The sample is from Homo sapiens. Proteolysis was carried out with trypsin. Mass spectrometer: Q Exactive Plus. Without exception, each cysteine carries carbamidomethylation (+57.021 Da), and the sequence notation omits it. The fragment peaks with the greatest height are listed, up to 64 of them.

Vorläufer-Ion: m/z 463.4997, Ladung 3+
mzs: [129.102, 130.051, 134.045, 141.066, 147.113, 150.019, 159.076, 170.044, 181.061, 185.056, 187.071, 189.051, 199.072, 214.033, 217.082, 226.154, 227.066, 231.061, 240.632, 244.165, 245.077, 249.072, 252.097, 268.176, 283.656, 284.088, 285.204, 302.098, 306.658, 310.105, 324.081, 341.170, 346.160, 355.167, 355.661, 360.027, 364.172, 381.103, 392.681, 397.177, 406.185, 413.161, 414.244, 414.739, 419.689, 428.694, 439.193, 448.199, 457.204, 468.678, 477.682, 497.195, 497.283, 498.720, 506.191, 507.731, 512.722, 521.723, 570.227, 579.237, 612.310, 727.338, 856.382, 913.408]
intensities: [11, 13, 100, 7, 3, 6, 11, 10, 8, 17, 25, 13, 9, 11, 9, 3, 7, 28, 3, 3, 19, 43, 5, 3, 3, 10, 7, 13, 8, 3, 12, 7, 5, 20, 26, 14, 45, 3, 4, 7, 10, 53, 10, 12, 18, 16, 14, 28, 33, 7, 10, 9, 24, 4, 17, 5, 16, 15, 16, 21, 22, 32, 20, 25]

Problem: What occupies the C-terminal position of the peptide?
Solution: Aspartate [D].

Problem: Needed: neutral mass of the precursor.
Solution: Take the m/z, subtract 1.00728, multiply what remains by 3, and you get 1387.477 Da.

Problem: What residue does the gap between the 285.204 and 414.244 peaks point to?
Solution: Gap: 129.040 | Match: glutamate (E) | Residue mass: 129.043

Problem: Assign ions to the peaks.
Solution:
ion	m/z
y1+	134.05
y2+	249.07
b2+	285.20
b3+	414.24
b6++	413.16
b7++	477.68
b8++	506.19
y2-H2O+	231.06
b2-NH3+	268.18
b4-H3PO4+	497.28
b5-H3PO4+	612.31
b5-H3PO4++	306.66
b6-H3PO4+	727.34
b6-H3PO4++	364.17
b7-H3PO4+	856.38
b7-H3PO4++	428.69
b7-H2O++	468.68
b8-H3PO4+	913.41
b8-H3PO4++	457.20
b9-H3PO4++	521.72
b10-H3PO4++	579.24
int. EG-CO	159.08
int. EG	187.07
int. DE-CO	217.08
int. DE-H2O	227.07
int. DE	245.08
int. DEG-H2O	284.09
int. DEG	302.10

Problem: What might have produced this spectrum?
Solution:
  KRET[+79.9663]DDEGEDD (prob. 99%)

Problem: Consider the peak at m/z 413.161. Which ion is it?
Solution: You are looking at b6++ at m/z 413.161, which corresponds to the first 6 residues (KRETDD), charge 2+.

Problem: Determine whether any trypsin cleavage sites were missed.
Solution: Uncut after K1 and R2; total 2.